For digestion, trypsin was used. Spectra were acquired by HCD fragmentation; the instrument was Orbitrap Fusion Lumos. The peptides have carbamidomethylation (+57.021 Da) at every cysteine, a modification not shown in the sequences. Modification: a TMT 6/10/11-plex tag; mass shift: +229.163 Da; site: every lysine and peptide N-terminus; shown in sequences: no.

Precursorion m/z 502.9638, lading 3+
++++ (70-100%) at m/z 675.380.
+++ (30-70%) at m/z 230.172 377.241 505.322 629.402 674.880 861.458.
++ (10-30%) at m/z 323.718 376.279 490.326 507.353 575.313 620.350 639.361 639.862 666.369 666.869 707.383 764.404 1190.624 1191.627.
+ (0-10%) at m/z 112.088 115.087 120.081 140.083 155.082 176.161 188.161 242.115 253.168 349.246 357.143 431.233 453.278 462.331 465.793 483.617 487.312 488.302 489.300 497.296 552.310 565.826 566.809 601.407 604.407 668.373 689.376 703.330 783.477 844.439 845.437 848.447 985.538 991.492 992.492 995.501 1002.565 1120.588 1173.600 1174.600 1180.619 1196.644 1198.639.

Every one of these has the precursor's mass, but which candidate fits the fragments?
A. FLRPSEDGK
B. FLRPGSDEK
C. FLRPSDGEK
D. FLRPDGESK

B, i.e. FLRPGSDEK. Matched ions (b and y): 8 for A, 13 for B, 11 for C and 8 for D.

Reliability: 0.99
Annotated peaks:
y1 376.279
y2 505.322
y2++ 253.168
y3 620.350
y4 707.383
y5 764.404
y6 861.458
y6++ 431.233
y8++ 565.826
b1 377.241
b2 490.326
b3++ 323.718
b7 1002.565
y2-H2O 487.312
y4-H2O 689.376
y6-NH3 844.439
b3-NH3 629.402
b5-NH3 783.477
b7-NH3 985.538
a1 349.246
a2 462.331
int(PGS) 242.115
int(PGSD) 357.143
immonium R-NH3 112.088
immonium F 120.081
whole tag 230.172